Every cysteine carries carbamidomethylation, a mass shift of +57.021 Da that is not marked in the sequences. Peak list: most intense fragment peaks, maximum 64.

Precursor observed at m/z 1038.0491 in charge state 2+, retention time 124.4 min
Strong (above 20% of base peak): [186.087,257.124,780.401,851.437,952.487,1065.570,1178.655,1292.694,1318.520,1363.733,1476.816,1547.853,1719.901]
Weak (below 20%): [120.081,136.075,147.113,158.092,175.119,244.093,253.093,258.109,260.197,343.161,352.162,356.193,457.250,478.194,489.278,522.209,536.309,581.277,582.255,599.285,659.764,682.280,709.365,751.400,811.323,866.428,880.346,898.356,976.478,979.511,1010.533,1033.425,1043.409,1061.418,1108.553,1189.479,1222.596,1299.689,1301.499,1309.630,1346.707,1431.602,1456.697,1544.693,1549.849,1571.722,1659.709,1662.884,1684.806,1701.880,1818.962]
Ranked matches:
1) NAAVGDALANILTAAGYNVTR (prob. 99%)
Molecular formula: C89H147N27O30 | Mass error: +1.4 ppm | Share of listed intensity explained: 68% | Bonds covered: 16 of 20 | Protein: Arginine--tRNA ligase (argS, Q932F6) | Organism: Staphylococcus aureus
Fragment annotation: 136.075 immonium Y, 158.092 a(2), 175.119 y(1), 186.087 b(2), 244.093 GDA internal, 257.124 b(3), 343.161 AVGD internal, 356.193 b(4), 489.278 y(4), 582.255 b(7)-17, 599.285 b(7), 709.365 y(6), 780.401 y(7), 851.437 y(8), 952.487 y(9), 1010.533 b(11), 1065.570 y(10), 1178.655 y(11), 1292.694 y(12), 1346.707 y(13)-17, 1363.733 y(13), 1476.816 y(14), 1547.853 y(15), 1662.884 y(16), 1701.880 y(17)-18, 1719.901 y(17), 1818.962 y(18)

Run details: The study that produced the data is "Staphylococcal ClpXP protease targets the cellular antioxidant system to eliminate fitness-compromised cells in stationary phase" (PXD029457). Source species: Staphylococcus aureus. The digest was prepared with trypsin. Instrument | Orbitrap Fusion Lumos.